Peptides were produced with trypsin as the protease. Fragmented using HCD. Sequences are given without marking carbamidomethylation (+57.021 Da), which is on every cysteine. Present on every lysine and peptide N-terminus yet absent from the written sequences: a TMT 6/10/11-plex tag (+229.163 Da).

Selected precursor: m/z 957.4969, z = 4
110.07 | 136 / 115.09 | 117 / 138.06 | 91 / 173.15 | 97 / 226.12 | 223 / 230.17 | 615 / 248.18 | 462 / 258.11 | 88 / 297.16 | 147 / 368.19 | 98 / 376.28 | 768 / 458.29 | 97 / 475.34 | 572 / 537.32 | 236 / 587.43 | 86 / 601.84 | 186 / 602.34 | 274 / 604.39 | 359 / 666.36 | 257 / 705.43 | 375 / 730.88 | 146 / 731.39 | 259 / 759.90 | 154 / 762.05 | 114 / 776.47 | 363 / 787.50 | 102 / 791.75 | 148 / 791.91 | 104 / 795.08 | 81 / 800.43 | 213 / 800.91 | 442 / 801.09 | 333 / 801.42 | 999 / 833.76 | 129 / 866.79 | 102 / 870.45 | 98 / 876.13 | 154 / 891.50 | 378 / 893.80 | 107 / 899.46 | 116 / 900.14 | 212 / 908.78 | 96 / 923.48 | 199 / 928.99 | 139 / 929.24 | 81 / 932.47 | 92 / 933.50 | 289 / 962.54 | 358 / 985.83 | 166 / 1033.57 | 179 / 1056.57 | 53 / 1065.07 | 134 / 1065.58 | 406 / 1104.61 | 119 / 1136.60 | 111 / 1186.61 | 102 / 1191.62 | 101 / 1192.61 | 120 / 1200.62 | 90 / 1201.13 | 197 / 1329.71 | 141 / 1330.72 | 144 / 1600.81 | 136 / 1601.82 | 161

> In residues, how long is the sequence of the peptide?
Length: 28 residues.

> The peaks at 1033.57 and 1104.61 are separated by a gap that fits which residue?
Here the gap is 71.04, a match for alanine (A) with its residue mass of 71.04.

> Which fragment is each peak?
- 226.12: internal-PQ
- 230.17: whole tag
- 258.11: internal-AEG
- 297.16: internal-PQA
- 368.19: internal-PQAA
- 376.28: y1+
- 458.29: b5++
- 475.34: y2+
- 537.32: b7++
- 587.43: b1+
- 601.84: b8++
- 602.34: b8++ isotope
- 604.39: y3+
- 666.36: b9++
- 705.43: y4+
- 730.88: b10++
- 776.47: y5+
- 787.50: b3+
- 800.43: internal-PKESE
- 800.91: b12-H3PO4++
- 891.50: y6+
- 962.54: y7+
- 1033.57: y8+
- 1056.57: y16-NH3++
- 1065.07: y16++
- 1104.61: y9+
- 1200.62: b17-H3PO4++
- 1329.71: y11+
- 1330.72: y11+ isotope
- 1600.81: b12-H3PO4+
- 1601.82: b12-H3PO4+ isotope

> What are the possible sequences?
KAEGAGTEEEGT(+79.97)PKESEPQAAADATEVK - fairly confident, 90%